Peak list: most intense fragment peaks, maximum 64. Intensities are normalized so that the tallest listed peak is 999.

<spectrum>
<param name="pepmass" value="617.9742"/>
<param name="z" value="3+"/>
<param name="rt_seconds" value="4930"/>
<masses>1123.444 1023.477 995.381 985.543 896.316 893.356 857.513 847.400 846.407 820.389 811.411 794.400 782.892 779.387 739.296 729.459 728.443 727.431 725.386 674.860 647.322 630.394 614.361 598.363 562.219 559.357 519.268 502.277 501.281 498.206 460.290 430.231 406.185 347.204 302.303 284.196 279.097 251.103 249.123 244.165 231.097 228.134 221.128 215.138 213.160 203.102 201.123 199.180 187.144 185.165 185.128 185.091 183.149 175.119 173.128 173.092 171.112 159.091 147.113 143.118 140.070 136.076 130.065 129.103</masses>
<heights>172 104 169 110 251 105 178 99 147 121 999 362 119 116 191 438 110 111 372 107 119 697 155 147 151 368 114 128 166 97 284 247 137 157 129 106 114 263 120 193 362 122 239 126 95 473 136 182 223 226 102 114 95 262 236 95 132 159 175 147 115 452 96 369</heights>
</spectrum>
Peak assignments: 143.12 [internal-VA-CO] | 171.11 [internal-VA] | 173.09 [internal-TA] | 175.12 [y1] | 185.09 [internal-SP] | 185.17 [internal-VL-CO] | 187.14 [internal-LT-CO] | 203.10 [a2] | 213.16 [internal-VL] | 215.14 [internal-LT] | 228.13 [internal-VQ] | 231.10 [b2] | 284.20 [internal-AVL] | 347.20 [y3] | 460.29 [y4] | 559.36 [y5] | 630.39 [y6] | 674.86 [y13(2+)] | 725.39 [y14(2+)] | 729.46 [y7] | 782.89 [y15(2+)] | 811.41 [y16(2+)] | 857.51 [y8] | 896.32 [b9] | 995.38 [b10] | 1123.44 [b11]
Sequence: TEGDTGSPEVQVAVLTAR and a sodium ion in place of a proton (+21.982 Da), position not fixed by the fragments - 0.90
Observed mass: 1850.901 Da

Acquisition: Enzymatic digestion was performed using trypsin.